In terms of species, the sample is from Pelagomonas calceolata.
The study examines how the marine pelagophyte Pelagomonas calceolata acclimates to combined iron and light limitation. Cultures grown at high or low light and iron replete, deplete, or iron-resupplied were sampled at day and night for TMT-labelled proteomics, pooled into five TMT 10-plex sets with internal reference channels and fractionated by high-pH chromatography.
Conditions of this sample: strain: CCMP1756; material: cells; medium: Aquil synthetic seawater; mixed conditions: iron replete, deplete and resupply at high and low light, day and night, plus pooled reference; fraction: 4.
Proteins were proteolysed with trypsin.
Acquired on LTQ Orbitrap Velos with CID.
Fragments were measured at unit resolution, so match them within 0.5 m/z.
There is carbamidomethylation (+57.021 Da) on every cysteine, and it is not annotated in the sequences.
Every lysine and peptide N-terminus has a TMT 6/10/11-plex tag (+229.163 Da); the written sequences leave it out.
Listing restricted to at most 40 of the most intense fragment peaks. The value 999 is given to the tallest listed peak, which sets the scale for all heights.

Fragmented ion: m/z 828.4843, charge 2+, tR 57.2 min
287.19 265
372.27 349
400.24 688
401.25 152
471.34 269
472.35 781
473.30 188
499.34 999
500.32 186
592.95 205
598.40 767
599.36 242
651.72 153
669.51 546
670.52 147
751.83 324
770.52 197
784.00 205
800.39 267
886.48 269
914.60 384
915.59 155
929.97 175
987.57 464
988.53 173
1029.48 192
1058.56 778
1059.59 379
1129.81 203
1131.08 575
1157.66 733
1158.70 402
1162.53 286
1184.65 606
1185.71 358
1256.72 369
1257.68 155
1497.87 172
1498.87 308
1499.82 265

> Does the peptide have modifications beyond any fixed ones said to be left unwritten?
No.

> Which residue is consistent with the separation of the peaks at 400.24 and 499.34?
The gap amounts to 99.10; the matching residue is valine (V) at residue mass 99.07.

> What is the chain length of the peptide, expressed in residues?
Its length is 14 residues.

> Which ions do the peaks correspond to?
472.35 (y4), 886.48 (y8), 987.57 (y9), 1058.56 (y10), 1157.66 (y11), 1256.72 (y12), 287.19 (b1), 400.24 (b2), 499.34 (b3), 598.40 (b4), 669.51 (b5), 770.52 (b6), 1184.65 (b10), 372.27 (a2), 471.34 (a3), 401.25 (b2+i), 473.30 (y4+i), 500.32 (b3+i), 599.36 (b4+i), 670.52 (b5+i), 988.53 (y9+i), 1059.59 (y10+i), 1158.70 (y11+i), 1185.71 (b10+i), 1257.68 (y12+i)

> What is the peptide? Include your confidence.
GLVVATNANDILAR (confident, 99%)

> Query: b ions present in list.
b1, b2, b3, b4, b5, b6 and b10.

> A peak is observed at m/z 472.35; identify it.
At m/z 472.35 the ion is y4, which denotes the last 4 residues (ILAR), charge 1+.

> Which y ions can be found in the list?
y4, y8, y9, y10, y11 and y12.

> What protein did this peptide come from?
threonine synthase (PCAL00307_LOCUS12747, A0A7S3ZXT9), residues 277 to 290.